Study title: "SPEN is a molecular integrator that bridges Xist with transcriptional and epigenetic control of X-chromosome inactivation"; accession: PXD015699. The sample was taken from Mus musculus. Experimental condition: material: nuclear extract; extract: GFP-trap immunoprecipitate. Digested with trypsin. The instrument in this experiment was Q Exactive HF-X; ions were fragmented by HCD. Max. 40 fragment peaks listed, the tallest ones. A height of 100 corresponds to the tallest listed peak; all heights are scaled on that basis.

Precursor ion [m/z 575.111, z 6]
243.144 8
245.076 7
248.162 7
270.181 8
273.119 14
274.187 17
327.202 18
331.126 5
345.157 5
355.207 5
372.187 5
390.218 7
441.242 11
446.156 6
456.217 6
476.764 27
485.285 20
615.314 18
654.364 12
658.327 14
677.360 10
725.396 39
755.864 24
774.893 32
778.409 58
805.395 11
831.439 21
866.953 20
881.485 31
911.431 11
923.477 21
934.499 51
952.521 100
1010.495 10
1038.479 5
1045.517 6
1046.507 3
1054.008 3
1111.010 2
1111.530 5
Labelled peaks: 774.893 y12²⁺, 831.439 y13²⁺, 866.953 y14²⁺, 911.431 b9, 1010.495 b10, 456.217 b9²⁺, 1111.530 b11, 1111.010 y18²⁺
Potential peptides:
  ANGNARPETVTNDDEEALDEETKRRDQMIK (prob. 0.60)